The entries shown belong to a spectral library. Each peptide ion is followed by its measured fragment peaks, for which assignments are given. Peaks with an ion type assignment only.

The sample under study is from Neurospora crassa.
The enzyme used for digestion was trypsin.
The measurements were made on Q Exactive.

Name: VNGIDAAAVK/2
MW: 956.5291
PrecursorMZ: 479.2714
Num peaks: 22
129.103 60 y(1)-H2O
130.087 31 y(1)-NH3
147.113 66 y(1)
186.125 16 a(2)
197.092 38 b(2)-NH3
214.119 53 b(2)
228.171 6 y(2)-H2O
246.181 35 y(2)
258.109 54 internal DAA
271.141 39 b(3)
286.141 9 internal GID
317.220 48 y(3)
329.146 69 internal DAAA
388.256 29 y(4)
459.296 40 y(5)
471.260 6 a(5)
499.251 18 b(5)
574.322 100 y(6)
687.408 16 y(7)
744.423 42 y(8)
841.440 17 y(9)-NH3
858.462 23 y(9)
Certainty: confident, 99%

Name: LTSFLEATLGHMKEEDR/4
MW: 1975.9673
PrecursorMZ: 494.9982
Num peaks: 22
102.055 14 Imm-E
104.053 5 Imm-M
110.072 32 Imm-H
120.081 100 Imm-F
175.119 57 y(1)
187.145 40 a(2)
197.129 5 b(2)-H2O
215.140 29 b(2)
284.163 5 b(3)-H2O
290.146 16 y(2)
472.717 9 y(7) 2+
501.228 15 y(8) 2+
548.231 11 y(4)
557.769 13 y(9) 2+
608.291 12 y(10) 2+
643.812 8 y(11) 2+
644.312 12 y(11) 2+ iso1
676.322 20 y(5)
699.325 14 y(12)-H2O 2+
708.329 9 y(12) 2+
807.367 28 y(6)
1001.454 19 y(8)
Certainty: confident, 99%

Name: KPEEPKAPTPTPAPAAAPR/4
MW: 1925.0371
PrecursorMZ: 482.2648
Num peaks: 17
102.056 16 Imm-E
169.098 26 b(3)-H2O 2+
175.119 83 y(1)
226.156 16 b(2)
237.134 54 b(6) 3+
255.146 23 y(2)-NH3
272.173 19 y(2)
291.672 87 y(6) 2+
343.213 16 y(3)
414.248 86 y(4)
484.237 18 b(4)
485.285 85 y(5)
489.766 62 b(9) 2+
579.813 24 b(11)-H2O 2+
582.339 100 y(6)
588.822 19 b(11) 2+
750.430 15 y(8)
Certainty: confident, 99%

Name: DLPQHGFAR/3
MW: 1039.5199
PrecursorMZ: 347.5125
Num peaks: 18
110.072 64 Imm-H
112.088 6 Imm-R-NH3
120.081 100 Imm-F
158.093 12 y(1)-NH3
175.120 32 y(1)
195.089 7 internal HG
198.124 4 internal PQ-CO
201.124 69 a(2)
226.119 9 internal PQ
246.157 5 y(2)
294.156 11 y(5) 2+
349.675 7 y(6)-NH3 2+
363.178 4 internal PQH
393.225 4 y(3)
450.246 25 y(4)
587.306 26 y(5)
698.344 4 y(6)-NH3
715.365 6 y(6)
Certainty: confident, 99%

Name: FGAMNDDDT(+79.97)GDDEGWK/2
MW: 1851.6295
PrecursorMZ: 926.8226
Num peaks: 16
102.056 11 Imm-E
104.053 30 Imm-M
120.081 44 Imm-F
129.102 100 y(1)-H2O
130.086 21 y(1)-NH3
147.113 36 y(1)
159.092 16 Imm-W
177.103 13 a(2)
205.097 77 b(2)
276.134 72 b(3)
333.192 12 y(2)
390.215 24 y(3)
519.259 19 y(4)
806.339 17 y(7)
889.380 15 y(8)-H3PO4
1004.398 13 y(9)-H3PO4
Certainty: confident, 99%